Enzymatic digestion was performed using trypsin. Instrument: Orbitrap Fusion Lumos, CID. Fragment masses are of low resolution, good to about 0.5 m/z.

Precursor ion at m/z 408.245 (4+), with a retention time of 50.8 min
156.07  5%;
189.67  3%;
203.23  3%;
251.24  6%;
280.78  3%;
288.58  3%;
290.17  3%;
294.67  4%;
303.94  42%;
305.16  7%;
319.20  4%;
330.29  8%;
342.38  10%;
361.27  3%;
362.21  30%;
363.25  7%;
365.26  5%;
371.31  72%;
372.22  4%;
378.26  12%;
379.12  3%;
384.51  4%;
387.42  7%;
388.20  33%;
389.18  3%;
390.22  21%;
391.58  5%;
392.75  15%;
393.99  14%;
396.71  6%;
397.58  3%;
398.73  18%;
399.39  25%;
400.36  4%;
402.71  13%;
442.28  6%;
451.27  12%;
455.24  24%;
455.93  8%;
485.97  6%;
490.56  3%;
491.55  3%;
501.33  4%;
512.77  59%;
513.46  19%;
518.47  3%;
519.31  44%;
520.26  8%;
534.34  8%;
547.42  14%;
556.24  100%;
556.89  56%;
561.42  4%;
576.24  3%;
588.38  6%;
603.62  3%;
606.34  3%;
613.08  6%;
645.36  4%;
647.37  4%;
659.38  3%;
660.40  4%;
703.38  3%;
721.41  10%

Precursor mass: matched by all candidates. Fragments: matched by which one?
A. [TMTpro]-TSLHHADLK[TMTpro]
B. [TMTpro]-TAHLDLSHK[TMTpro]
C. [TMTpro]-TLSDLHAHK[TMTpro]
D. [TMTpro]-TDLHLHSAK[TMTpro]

Answer: C

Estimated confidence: 99%
Interpreted peaks:
303.94: y5^3+ or b3^2+
342.38: y6^3+
371.31: y7^3+
378.26: a1
398.73: y4^2+
451.27: y1
455.24: y5^2+
501.33: b2-H2O
512.77: y6^2+
519.31: b2
520.26: b2 isotope
547.42: y7-H2O^2+
556.24: y7^2+
606.34: b3
659.38: y3
721.41: b4